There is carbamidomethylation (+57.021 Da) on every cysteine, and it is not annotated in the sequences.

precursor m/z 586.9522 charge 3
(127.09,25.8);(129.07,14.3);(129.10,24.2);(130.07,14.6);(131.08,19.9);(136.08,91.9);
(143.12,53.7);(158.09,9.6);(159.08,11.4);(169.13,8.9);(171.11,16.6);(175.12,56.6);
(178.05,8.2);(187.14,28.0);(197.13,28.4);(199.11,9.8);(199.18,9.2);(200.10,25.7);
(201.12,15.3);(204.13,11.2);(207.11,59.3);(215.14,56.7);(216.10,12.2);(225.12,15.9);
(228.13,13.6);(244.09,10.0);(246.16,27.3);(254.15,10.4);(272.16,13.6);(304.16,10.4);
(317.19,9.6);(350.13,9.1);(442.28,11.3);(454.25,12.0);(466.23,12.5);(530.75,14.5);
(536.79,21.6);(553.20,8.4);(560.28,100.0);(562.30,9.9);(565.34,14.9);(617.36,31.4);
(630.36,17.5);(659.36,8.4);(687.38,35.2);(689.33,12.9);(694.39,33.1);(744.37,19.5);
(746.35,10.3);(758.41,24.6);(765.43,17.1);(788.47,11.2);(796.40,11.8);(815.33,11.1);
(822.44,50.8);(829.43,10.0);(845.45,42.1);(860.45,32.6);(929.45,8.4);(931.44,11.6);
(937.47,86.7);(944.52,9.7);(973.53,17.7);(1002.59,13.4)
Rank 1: NEDGHYVVSAGNLVER
Certainty: 99%
Not ruled out: nothing close
Formula: C74H115N23O27 | Bond coverage: 9 of 15 | Observed mass: 1757.835 Da | Order taken from the database: N1-E2, D3-H5, Y6-V7, N12-V14
Annotation: 136.08: immonium Y | 175.12: y1+ | 845.45: y8+ | 687.38: y6+ | 758.41: y7+ | 630.36: y5+ | 216.10: a2+ | 815.33: b7+ | 304.16: y2+ | 244.09: b2+ | 944.52: y9+ | 158.09: y1-NH3+ | 553.20: b5+

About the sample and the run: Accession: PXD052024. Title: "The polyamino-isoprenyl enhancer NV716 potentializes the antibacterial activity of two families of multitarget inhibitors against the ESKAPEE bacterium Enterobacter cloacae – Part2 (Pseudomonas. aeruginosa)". The origin of the sample is Pseudomonas aeruginosa BWHPSA046. The sample: strain: PAO1; material: total cell lysate; extract: streptavidin enrichment of desthiobiotin-clicked proteins. Protein digestion was performed with trypsin. MS/MS acquired on Q Exactive Plus. Fragments with a clear isotope pattern were recalculated as singly charged ions.